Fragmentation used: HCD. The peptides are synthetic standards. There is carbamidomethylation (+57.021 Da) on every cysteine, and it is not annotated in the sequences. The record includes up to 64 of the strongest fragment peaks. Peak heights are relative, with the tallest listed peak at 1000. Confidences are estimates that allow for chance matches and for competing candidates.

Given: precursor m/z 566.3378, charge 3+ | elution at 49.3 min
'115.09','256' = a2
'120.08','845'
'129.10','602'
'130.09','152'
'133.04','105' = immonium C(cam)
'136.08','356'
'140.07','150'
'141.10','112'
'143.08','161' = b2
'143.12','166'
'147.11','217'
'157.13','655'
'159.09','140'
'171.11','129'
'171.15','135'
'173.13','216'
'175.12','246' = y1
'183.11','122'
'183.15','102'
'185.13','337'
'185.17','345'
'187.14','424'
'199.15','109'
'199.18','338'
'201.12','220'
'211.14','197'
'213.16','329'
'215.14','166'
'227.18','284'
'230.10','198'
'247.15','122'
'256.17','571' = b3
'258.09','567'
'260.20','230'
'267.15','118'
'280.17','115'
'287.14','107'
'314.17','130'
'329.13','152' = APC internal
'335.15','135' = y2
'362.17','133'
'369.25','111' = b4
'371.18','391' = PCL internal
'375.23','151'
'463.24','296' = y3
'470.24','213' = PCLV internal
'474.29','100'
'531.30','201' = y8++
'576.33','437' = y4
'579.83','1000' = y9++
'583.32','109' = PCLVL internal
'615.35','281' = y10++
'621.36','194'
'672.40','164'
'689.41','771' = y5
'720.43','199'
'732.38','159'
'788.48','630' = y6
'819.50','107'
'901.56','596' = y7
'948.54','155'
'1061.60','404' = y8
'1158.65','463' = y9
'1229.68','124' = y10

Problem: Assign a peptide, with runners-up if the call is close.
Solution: {"AAILVAPCLVLIKCR": "99%"}

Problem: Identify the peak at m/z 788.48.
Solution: The annotation at m/z 788.48 is y6, which stands for the last 6 residues (VLIKCR), charge 1+.

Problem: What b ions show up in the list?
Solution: b2, b3 and b4.

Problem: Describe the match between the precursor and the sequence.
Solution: Theoretical m/z 566.3370; mass error +1.4 ppm.

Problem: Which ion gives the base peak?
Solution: m/z 579.83 is identified as y9++, representing the last 9 residues (PCLVLIKCR), charge 2+.